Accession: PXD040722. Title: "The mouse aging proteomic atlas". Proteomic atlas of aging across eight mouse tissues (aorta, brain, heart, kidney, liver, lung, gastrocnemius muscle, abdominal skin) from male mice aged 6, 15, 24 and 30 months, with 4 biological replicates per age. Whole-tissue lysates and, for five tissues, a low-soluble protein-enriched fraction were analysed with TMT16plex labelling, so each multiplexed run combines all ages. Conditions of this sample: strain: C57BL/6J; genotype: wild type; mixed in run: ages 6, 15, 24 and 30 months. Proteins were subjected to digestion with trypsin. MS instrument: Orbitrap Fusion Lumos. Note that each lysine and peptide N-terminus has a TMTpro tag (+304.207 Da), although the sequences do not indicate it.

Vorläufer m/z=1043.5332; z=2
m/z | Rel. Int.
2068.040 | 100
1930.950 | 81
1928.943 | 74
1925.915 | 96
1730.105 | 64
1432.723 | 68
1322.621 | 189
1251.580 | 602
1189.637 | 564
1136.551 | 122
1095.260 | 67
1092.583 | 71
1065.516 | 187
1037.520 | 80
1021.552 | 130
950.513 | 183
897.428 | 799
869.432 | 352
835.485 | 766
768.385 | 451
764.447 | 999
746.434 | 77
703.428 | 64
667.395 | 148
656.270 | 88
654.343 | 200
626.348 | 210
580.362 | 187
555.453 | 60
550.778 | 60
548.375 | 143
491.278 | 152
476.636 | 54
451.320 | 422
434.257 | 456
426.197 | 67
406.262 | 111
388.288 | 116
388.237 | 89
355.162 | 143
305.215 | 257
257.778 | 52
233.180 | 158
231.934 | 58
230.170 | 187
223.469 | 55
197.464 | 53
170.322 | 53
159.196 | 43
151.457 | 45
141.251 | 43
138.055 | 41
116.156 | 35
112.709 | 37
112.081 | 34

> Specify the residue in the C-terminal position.
K, that is, lysine.

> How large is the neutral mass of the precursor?
2085.052 Da, i.e. (m/z − 1.00728) × 2.

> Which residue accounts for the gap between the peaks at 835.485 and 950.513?
The interval measures 115.028 and matches aspartate (D), residue mass 115.027.

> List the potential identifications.
1) EGYNEPAADAPSEK (99%)

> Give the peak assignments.
764.447,y4
897.428,b5
835.485,y5
1251.580,b9
1189.637,y9
434.257,b1
768.385,b4
451.320,y1
869.432,a5
305.215,intact tag
626.348,a3
654.343,b3
1322.621,b10
1065.516,b7
580.362,y2
950.513,y6
491.278,b2
667.395,y3
355.162,internal PAAD
1021.552,y7
1136.551,b8
406.262,a1
1037.520,a7
746.434,y4-H2O
1092.583,y8
1432.723,y11
426.197,internal PAADA

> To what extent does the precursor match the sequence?
The calculated m/z equals 1043.5329; accordingly, the error equals +0.3 ppm.

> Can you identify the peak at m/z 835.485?
m/z 835.485, ion y5, the last 5 residues (APSEK), charge 1+.